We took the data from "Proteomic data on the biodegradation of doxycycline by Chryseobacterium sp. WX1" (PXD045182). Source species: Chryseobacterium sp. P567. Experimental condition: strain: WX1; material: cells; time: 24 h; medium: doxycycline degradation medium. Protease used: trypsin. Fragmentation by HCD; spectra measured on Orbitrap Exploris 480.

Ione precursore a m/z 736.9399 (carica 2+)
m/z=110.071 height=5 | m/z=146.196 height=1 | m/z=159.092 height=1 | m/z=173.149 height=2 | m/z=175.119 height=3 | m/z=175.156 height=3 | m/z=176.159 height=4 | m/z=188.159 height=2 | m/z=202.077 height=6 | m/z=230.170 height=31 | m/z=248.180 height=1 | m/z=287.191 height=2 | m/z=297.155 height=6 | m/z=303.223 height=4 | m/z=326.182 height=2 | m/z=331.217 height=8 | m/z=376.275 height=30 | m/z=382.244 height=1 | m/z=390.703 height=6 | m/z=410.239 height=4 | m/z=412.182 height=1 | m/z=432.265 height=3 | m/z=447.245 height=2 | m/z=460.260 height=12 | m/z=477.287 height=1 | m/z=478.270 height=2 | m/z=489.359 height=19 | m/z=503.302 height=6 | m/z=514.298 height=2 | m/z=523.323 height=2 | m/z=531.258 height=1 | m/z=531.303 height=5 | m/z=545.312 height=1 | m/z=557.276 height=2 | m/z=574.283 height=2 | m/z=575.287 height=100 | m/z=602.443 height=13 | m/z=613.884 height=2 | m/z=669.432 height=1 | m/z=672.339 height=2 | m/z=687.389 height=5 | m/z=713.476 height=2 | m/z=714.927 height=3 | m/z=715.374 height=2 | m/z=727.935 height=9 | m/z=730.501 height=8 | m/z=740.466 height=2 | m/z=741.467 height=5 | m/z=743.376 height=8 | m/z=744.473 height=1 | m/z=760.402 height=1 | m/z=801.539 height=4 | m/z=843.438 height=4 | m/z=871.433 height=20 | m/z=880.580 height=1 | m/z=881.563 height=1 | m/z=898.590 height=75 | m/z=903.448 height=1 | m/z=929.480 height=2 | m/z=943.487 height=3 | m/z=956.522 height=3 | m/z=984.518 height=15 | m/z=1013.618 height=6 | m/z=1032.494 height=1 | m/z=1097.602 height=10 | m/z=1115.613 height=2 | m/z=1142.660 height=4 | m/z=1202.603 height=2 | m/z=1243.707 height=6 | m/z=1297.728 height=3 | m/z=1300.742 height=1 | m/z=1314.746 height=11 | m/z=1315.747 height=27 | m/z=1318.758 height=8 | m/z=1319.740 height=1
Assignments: 376.275 = y1 +K[TMT6plex], 489.359 = y2 +I, 602.443 = y3 +I, 730.501 = y4 +Q, 801.539 = y5 +A, 898.590 = y6 +P, 1013.618 = y7 +D, 1142.660 = y8 +E, 331.217 = b1 +[TMT6plex]-T, 460.260 = b2 +E, 575.287 = b3 +D, 672.339 = b4 +P, 743.376 = b5 +A, 871.433 = b6 +Q, 984.518 = b7 +I, 1097.602 = b8 +I, 713.476 = y4-NH3, 881.563 = y6-NH3, 557.276 = b3-H2O, 303.223 = a1, 432.265 = a2, 843.438 = a6, 956.522 = a7, 727.935 = prec-H2O++, 297.155 = PAQ internal, 410.239 = PAQI internal, 412.182 = DPAQ internal, 523.323 = PAQII internal, 230.170 = tag ion
Plausible peptides:
#1 [TMT6plex]-TEDPAQIIK[TMT6plex] | firm, 99%
Elemental formula: C60[13C]8H115N13[15N]2O20
Theoretical neutral mass: 1471.8652 Da
Residues the ladder does not order: none